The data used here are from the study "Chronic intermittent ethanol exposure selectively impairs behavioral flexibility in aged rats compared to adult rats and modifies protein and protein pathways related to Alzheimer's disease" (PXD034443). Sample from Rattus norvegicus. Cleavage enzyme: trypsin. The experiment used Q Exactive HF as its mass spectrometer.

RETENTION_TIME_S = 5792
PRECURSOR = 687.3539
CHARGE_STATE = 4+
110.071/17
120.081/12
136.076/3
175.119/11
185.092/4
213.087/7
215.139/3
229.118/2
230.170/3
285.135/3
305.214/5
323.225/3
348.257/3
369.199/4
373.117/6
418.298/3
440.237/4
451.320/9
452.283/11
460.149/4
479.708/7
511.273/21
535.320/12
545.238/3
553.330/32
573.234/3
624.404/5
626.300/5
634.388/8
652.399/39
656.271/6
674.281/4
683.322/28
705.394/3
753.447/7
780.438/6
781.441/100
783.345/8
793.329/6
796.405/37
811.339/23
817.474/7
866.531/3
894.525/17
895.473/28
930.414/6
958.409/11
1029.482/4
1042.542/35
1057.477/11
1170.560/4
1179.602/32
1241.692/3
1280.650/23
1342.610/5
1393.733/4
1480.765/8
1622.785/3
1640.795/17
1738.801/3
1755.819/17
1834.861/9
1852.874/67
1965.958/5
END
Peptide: [TMTpro]-FTVELPDC[Carbamidomethyl]SLTHFVLGDAAGHR
Estimated confidence: 99%
Molecular formula: C116[13C]7H189N31[15N]2O36S | Calculated monoisotopic mass: 2745.3869 Da | Intensity explained: 83% | Bond coverage: 20 of 21 | From protein: UMP-CMP kinase 2, mitochondrial (Cmpk2, D3ZC63) | Residues: 37-58 | Organism: Rattus norvegicus | Precursor neutral mass: 2745.386 Da | Order not fixed by the main ion series: G20-H21
Fragment annotation:
mz,ion
781.441,b4
1852.874,y17
652.399,b3
796.405,y8
1042.542,y10
1179.602,y11
553.330,b2
683.322,y7
895.473,y9
1280.650,y12
511.273,y5
1640.795,y15
1755.819,y16
110.071,H immonium
894.525,b5
120.081,F immonium
535.320,b2-H2O
452.283,b1
175.119,y1
1834.861,y17-H2O
634.388,b3-H2O
1480.765,y14
753.447,a4
213.087,PD internal
373.117,PDC[Carbamidomethyl] internal
624.404,a3
626.300,y6
1965.958,y18
305.214,whole tag
674.281,PDC[Carbamidomethyl]SLT internal
1393.733,y13
440.237,y4
185.092,PD-CO internal
460.149,PDC[Carbamidomethyl]S internal
369.199,y3
215.139,LT internal
1622.785,y15-H2O
573.234,PDC[Carbamidomethyl]SL internal
866.531,a5
1738.801,y16-NH3
285.135,HF internal
229.118,VE internal